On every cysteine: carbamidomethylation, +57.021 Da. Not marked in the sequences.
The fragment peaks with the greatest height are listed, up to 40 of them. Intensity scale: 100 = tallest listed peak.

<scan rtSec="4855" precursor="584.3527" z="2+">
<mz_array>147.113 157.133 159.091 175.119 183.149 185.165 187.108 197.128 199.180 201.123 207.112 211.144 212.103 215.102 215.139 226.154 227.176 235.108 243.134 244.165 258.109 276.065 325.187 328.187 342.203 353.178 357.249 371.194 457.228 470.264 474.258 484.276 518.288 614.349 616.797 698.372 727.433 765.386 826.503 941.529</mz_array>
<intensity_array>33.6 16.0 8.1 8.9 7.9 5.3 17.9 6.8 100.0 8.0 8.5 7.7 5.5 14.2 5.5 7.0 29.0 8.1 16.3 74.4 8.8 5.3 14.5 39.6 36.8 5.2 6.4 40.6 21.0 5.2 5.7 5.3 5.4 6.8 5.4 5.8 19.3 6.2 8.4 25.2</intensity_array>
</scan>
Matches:
1. ILDVLEQIPK [almost certain, 99%]
Theoretical neutral mass: 1166.6911 Da; Error: -0.2 ppm; Intensity explained: 81%; Bond coverage: 7 of 9; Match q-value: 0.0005; From protein: NADH dehydrogenase [ubiquinone] 1 alpha subcomplex subunit 5 (K9KEN6); Position in protein: 31-40; Neutral mass: 1166.691 Da
Peak annotations: a2 = 199.180 | y2 = 244.165 | int. LEQ = 371.194 | int. LDV = 328.187 | b3 = 342.203 | y1 = 147.113 | b2 = 227.176 | y8 = 941.529 | int. DVLE = 457.228 | y6 = 727.433 | int. DV-CO = 187.108 | int. LE = 243.134 | int. DV = 215.102 | int. EQ = 258.109 | y7 = 826.503 | int. IP-CO = 183.149 | int. IP = 211.144 | y2-H2O = 226.154 | y5 = 614.349 | y3 = 357.249 | int. LE-CO = 215.139 | int. LEQI = 484.276 | int. VLEQ = 470.264

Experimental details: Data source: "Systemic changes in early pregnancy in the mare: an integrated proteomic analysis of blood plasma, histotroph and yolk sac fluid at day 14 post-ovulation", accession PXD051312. This one is from Equus caballus. Enzyme used for proteolysis: trypsin. Fragment ions were generated by HCD.